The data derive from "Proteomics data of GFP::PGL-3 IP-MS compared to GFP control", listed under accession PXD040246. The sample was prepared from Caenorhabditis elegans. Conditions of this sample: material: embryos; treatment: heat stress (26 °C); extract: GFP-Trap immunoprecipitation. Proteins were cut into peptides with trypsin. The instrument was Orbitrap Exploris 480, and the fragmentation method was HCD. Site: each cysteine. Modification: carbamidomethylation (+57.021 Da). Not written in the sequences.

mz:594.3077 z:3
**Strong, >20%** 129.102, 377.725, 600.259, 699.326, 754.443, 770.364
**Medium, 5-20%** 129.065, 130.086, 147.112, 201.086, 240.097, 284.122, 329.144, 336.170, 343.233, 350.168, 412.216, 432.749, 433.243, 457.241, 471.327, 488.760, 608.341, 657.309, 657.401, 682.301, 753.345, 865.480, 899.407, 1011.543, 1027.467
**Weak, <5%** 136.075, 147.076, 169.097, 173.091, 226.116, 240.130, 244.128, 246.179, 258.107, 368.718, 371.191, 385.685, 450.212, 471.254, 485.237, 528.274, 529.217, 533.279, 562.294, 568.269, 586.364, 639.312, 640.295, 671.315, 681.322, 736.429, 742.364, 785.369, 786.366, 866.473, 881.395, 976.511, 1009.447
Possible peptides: {"(+42.01)-AEKNDVAEQPADKPVK": 0.99}
PTMs: acetylation on the N-terminus | Chemical formula: C76H125N21O28 | Precursor error: +0.5 ppm | Share of listed intensity explained: 84% | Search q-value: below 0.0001 | Species: Caenorhabditis elegans | Precursor neutral mass: 1779.901 Da | Stretches of unproven order: A1-K3, P10-D12
Assigned peaks: 147.112 = y(1), 246.179 = y(2), 343.233 = y(3), 471.327 = y(4), 754.443 = y(7), 377.725 = y(7)^2, 1011.543 = y(9), 371.191 = b(3), 485.237 = b(4), 600.259 = b(5), 699.326 = b(6), 350.168 = b(6)^2, 770.364 = b(7), 385.685 = b(7)^2, 899.407 = b(8), 1027.467 = b(9), 129.102 = y(1)-H2O, 130.086 = y(1)-NH3, 736.429 = y(7)-H2O, 368.718 = y(7)-H2O^2, 865.480 = y(8)-NH3, 432.749 = y(8)-H2O^2, 433.243 = y(8)-NH3^2, 533.279 = y(10)-NH3^2, 681.322 = b(6)-H2O, 682.301 = b(6)-NH3, 753.345 = b(7)-NH3, 881.395 = b(8)-H2O, 1009.447 = b(9)-H2O, 457.241 = a(4), 169.097 = PA internal, 173.091 = AE-CO internal, 201.086 = AE internal, 226.116 = QP internal, 240.097 = EQ-H2O internal, 244.128 = DK internal, 258.107 = EQ internal, 284.122 = PAD internal, 329.144 = NDV internal, 412.216 = PADK internal, 608.341 = PADKPV internal